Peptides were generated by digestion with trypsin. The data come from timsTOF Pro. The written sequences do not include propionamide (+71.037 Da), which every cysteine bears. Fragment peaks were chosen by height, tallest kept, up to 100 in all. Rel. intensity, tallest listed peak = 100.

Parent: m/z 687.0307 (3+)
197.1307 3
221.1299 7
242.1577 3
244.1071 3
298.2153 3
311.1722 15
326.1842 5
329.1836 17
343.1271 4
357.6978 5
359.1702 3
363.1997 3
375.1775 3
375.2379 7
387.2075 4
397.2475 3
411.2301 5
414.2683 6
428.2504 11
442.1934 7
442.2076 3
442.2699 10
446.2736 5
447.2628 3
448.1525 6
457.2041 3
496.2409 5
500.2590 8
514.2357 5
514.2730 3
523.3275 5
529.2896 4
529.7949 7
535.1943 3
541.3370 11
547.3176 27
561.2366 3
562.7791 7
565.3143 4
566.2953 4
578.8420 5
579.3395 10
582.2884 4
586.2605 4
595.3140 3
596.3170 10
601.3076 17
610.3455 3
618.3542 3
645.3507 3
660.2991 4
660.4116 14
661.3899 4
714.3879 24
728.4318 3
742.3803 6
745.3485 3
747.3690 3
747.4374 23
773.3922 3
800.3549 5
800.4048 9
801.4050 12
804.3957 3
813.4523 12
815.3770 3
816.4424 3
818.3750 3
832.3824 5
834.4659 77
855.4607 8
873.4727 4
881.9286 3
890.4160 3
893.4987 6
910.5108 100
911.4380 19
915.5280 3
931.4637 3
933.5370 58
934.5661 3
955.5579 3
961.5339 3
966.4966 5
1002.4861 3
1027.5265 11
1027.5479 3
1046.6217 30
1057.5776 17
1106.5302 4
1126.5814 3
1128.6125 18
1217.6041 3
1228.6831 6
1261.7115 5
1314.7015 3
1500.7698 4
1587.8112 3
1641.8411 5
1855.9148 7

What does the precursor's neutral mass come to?
The neutral mass is 2058.070 Da, from (m/z − 1.00728) × 3.

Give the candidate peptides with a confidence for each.
LALCSADSVAFPVLTHSTR
How sure: 0.99

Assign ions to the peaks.
y8 (910.5108) | y6 (714.3879) | y10 (1128.6125) | y5 (601.3076) | y9 (1057.5776) | y7 (813.4523) | y4 (500.2590) | internal CSAD (448.1525) | y8-NH3 (893.4987) | y14-NH3++ (742.3803) | b8 (832.3824) | y6++ (357.6978) | y9++ (529.2896) | y14 (1500.7698) | a8 (804.3957) | y15 (1587.8112) | y12 (1314.7015) | b9 (931.4637) | b3 (298.2153) | b7 (745.3485) | b10 (1002.4861) | y3 (363.1997)